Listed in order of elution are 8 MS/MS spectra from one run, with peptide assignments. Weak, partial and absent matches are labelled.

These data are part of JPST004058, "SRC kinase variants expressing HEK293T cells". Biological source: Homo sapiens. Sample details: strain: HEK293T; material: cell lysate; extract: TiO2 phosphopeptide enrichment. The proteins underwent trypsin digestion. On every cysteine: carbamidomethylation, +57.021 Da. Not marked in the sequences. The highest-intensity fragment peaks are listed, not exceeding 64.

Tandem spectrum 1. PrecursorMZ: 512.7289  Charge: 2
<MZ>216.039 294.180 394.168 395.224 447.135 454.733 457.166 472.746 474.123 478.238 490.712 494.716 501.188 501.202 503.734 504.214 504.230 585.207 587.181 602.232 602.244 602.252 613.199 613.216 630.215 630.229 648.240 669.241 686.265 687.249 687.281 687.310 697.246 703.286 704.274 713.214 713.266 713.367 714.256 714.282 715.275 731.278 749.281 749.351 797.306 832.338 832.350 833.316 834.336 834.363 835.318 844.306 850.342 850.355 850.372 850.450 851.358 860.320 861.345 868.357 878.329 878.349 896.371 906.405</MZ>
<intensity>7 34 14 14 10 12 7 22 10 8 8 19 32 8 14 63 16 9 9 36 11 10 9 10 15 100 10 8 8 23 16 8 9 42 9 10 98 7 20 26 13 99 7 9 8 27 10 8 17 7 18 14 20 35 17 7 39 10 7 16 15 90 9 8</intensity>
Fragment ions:
294.180 → y2 +FK
395.224 → y3 +T
868.357 → y6 +TY(+79.97)E
501.188 → b3 +RTY(+79.97)
630.229 → b4 +E
731.278 → b5 +T
878.349 → b6 +F
749.281 → y5-H2O
850.342 → y6-H2O
613.199 → b4-NH3
713.266 → b5-H2O
714.256 → b5-NH3
602.232 → a4
703.286 → a5
850.355 → a6
504.214 → parent-NH3 2+
Candidate: RTY(+79.97)ETFK
Match probability: 90%
Formula: C43H66N11O16P
Theoretical neutral mass: 1023.4427 Da
Precursor mass error: +0.6 ppm
Intensity explained: 55%
Precursor neutral mass: 1023.443 Da

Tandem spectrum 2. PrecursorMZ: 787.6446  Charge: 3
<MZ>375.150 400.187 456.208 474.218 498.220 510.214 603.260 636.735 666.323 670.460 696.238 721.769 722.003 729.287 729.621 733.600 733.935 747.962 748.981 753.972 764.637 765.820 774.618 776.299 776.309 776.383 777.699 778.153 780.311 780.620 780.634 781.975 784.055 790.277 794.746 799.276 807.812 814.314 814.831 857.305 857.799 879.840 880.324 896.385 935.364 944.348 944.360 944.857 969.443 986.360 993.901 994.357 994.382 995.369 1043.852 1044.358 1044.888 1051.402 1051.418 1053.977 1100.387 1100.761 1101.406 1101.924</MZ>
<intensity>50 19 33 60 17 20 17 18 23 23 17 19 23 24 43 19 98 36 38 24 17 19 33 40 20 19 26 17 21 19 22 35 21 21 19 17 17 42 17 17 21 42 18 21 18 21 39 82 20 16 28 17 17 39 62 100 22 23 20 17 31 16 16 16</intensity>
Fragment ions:
814.314 → y14 2+
879.840 → y15 2+ +M
944.360 → y16 2+ +E
1051.402 → y18 2+ +DV
1101.924 → y19 2+ +T
375.150 → b4
474.218 → b5 +V
603.260 → b6 +E
456.208 → b5-H2O
781.975 → parent-NH3 3+
944.857 → y16 2+ M+1
Candidate: ASTDVEMTSSAY(+79.97)RDTSDSDSR
Match probability: 85%
Formula: C88H142N27O45PS
Theoretical neutral mass: 2359.9111 Da
Precursor mass error: +0.3 ppm
Intensity explained: 24%
Precursor neutral mass: 2359.912 Da

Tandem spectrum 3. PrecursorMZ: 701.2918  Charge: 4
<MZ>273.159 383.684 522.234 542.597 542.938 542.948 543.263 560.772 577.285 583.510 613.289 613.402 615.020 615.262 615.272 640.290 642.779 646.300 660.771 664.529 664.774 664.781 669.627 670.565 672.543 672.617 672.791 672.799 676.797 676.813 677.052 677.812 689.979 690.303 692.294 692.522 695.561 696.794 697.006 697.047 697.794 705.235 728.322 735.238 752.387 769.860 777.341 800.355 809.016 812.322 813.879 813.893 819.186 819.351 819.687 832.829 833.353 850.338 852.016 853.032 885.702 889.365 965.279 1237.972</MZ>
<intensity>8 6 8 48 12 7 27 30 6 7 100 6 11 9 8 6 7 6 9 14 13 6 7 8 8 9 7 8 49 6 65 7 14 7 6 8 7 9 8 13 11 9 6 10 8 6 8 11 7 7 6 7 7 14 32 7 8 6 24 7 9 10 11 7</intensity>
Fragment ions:
273.159 → y4 2+
560.772 → y9 2+
542.597 → y13 3+
613.289 → y15 3+ +PD
689.979 → y17 3+ +DD
728.322 → y18 3+ +D
777.341 → y19 3+ +F
852.016 → y21 3+ +GS(+79.97)
885.702 → y22 3+ +T
735.238 → b6
965.279 → b8 +DD
522.234 → b5-H3PO4
676.797 → parent-H3PO4 4+
696.794 → parent-H2O 4+
697.047 → parent-NH3 4+
677.052 → parent-H3PO4 4+ M+1
Candidate: FTGS(+79.97)FDDDPDPHRDPYGEEVDRR
Match probability: 55%
Alternative assignments: FT(+79.97)GSFDDDPDPHRDPYGEEVDRR, probability 30%
The doubt is over which residue is modified.
Precursor neutral mass: 2801.138 Da

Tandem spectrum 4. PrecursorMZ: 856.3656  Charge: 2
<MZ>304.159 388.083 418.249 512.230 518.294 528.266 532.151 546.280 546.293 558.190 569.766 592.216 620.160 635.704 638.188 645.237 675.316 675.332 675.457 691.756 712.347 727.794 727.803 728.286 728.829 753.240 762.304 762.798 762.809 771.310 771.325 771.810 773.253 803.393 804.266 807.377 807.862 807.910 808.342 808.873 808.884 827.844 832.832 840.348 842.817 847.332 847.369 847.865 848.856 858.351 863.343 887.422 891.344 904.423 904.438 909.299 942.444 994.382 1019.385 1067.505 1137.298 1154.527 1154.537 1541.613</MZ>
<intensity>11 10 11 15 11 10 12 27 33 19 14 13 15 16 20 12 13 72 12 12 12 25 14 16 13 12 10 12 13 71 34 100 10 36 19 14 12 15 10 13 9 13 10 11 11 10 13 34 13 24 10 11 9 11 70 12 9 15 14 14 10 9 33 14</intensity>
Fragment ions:
304.159 → y2 +ER
546.293 → y4 +EL
675.332 → y5 +E
803.393 → y6 +Q
904.438 → y7 +T
1067.505 → y8 +Y
1154.537 → y9 +S
727.794 → y11 2+ +GY(+79.97)
1541.613 → y12 +S
771.310 → y12 2+
827.844 → y13 2+ +I
558.190 → b5
645.237 → b6 +S
887.422 → y7-NH3
762.304 → y12-H2O 2+
762.798 → y12-NH3 2+
891.344 → b8-H2O
1019.385 → b9-H2O
807.377 → parent-H3PO4 2+
847.369 → parent-H2O 2+
847.865 → parent-NH3 2+
762.809 → y12-H2O 2+ M+1
771.810 → y12 2+ M+1
Candidate: GISGY(+79.97)SYTQEELER
Match probability: 99%
Formula: C70H107N18O30P
Theoretical neutral mass: 1710.7138 Da
Precursor mass error: +1.7 ppm
Intensity explained: 54%
Precursor neutral mass: 1710.717 Da

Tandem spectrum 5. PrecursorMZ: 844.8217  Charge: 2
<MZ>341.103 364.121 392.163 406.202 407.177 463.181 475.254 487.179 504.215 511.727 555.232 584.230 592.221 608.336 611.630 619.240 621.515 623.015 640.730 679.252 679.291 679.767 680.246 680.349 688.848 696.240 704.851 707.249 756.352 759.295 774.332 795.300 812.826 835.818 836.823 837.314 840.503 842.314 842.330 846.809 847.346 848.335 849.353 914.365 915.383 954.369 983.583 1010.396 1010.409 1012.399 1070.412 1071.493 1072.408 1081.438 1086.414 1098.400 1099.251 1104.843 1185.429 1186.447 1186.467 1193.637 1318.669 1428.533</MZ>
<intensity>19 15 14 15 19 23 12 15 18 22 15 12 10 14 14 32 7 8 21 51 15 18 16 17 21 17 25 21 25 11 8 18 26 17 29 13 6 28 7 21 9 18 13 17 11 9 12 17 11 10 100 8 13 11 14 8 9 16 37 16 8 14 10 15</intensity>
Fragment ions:
592.221 → y4
679.252 → y5 +S
842.314 → y6 +Y
487.179 → y7 2+ +M
1070.412 → y8 +P
1185.429 → y9 +D
1428.533 → y11 +NE
504.215 → b4
619.240 → b5 +D
847.346 → b7 +PM
1010.396 → b8 +Y
812.826 → parent-CH4SO 2+
835.818 → parent-H2O 2+
392.163 → int(PMY)
Candidate: LM(+15.99)NEDPMYSMY(+79.97)AK
Match probability: 99%
Formula: C69H106N15O26PS3
Theoretical neutral mass: 1687.6333 Da
Precursor mass error: -2.6 ppm
Intensity explained: 35%
Precursor neutral mass: 1687.629 Da

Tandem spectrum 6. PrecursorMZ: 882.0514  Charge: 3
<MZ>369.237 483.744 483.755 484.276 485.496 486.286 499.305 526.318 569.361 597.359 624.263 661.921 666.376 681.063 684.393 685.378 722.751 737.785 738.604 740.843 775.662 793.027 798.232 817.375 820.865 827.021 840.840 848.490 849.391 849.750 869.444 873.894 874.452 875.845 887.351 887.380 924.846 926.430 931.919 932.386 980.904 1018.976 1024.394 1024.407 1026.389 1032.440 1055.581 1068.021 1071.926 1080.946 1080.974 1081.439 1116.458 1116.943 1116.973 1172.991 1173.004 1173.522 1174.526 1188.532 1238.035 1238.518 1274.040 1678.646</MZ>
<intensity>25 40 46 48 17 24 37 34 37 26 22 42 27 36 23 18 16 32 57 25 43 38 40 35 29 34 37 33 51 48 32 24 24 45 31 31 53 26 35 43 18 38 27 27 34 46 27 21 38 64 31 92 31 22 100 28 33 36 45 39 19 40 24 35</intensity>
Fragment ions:
869.444 → y9
483.755 → y10 2+ +P
840.840 → y16 2+
1024.394 → y19 2+ +SLS(+79.97)
1080.946 → y20 2+ +L
1116.458 → y21 2+ +A
1173.004 → y22 2+ +L
484.276 → b5
597.359 → b6 +L
684.393 → b7 +S
1678.646 → b15
1071.926 → y20-H2O 2+
1188.532 → y23-H3PO4 2+
666.376 → b7-H2O
849.391 → parent-H3PO4 3+
1081.439 → y20 2+ M+1
Candidate: VAELALSLS(+79.97)STS(+79.97)DDEPPSSVSHGAK
Match probability: 30%
Alternative assignments: VAELALSLS(+79.97)S(+79.97)TSDDEPPSSVSHGAK, probability 20%; VAELALSLSS(+79.97)TS(+79.97)DDEPPSSVSHGAK, probability 10%; VAELALSLS(+79.97)ST(+79.97)SDDEPPSSVSHGAK, probability 10%
The doubt is over which residue is modified.
Precursor neutral mass: 2643.132 Da

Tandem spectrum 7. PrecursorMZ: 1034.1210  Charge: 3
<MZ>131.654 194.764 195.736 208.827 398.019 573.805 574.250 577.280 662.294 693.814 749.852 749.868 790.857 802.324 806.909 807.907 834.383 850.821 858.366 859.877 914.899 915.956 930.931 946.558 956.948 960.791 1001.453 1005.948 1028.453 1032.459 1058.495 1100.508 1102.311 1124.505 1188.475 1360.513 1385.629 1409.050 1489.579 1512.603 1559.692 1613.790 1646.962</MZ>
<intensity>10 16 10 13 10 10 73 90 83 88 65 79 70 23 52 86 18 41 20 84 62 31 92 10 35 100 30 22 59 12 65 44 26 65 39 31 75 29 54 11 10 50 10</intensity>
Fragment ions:
577.280 → y5
1188.475 → y10
1360.513 → y12 +GD
1489.579 → y13 +E
858.366 → y15 2+ +LL
914.899 → y16 2+ +I
1385.629 → b13
1001.453 → parent-H3PO4 3+
1028.453 → parent-NH3 3+
Candidate: SQALGNQNSENEILLEGDDDTLS(+79.97)SVDEK
Match probability: 35%
Alternative assignments: SQALGNQNSENEILLEGDDDT(+79.97)LSSVDEK, probability 20%
The doubt is over which residue is modified.
Precursor neutral mass: 3099.341 Da

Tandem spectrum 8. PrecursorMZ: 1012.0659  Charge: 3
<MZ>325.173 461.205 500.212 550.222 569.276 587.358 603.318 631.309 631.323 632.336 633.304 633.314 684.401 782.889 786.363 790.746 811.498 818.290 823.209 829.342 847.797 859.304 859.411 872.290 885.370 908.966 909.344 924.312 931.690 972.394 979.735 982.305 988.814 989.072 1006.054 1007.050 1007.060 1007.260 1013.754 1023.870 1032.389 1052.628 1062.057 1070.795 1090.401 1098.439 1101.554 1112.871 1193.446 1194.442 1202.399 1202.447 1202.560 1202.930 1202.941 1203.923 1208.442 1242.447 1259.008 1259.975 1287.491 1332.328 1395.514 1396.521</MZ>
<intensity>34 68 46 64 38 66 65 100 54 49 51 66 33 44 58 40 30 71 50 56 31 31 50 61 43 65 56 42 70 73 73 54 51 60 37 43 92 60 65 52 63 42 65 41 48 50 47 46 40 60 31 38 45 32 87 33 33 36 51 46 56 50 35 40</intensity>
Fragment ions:
1098.439 → y9
909.344 → y14 2+
1023.870 → y16 2+ +ND
1202.447 → y19 2+ +PEM
1287.491 → y21 2+ +GL
1395.514 → y23 2+ +ES
461.205 → b4
631.309 → b6 +GL
1193.446 → y19-H2O 2+
500.212 → b5-H2O
603.318 → a6
1006.054 → parent-H2O 3+
1202.941 → y19 2+ M+1
Candidate: MLESGLPEMNDPY(+79.97)VLS(+79.97)PEDDDDHQK
Match probability: 90%
Formula: C121H186N30O53P2S2
Theoretical neutral mass: 3033.1698 Da
Precursor mass error: +2.0 ppm
Intensity explained: 22%
Precursor neutral mass: 3033.176 Da